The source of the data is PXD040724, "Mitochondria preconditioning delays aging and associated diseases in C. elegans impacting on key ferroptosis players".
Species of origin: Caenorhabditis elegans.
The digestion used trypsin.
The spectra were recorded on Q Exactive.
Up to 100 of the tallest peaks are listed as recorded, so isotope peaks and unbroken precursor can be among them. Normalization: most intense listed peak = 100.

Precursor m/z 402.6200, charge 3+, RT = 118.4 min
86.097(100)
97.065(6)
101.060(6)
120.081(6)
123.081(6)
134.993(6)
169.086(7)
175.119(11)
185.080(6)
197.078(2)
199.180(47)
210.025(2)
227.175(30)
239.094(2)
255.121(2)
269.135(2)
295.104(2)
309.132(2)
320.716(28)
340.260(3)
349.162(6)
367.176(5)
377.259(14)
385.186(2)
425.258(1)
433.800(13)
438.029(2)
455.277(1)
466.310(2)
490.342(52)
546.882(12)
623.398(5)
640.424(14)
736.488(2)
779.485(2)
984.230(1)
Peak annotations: y1 (175.119), y5 (640.424), y5(2+) (320.716), y6(2+) (377.259), y7(2+) (433.800), y8(2+) (490.342), y9(2+) (546.882), b2 (227.175), b3 (340.260), y5-NH3 (623.398), y6-NH3 (736.488), a2 (199.180), int PVIR (466.310), imm(L/I) (86.097)
Candidate: IILLLPVIRR (very strong, 99%)
Modifications: none
Molecular formula: C58H108N16O11
Theoretical neutral mass: 1204.8383 Da
Mass error: -0.1 ppm
Intensity explained: 81%
Bond coverage: 6 of 9
Protein match: SUPpressor (sup-36, Q94207)
Position in protein: 24-33
Species: Caenorhabditis elegans
Stretches of unproven order: P6-R9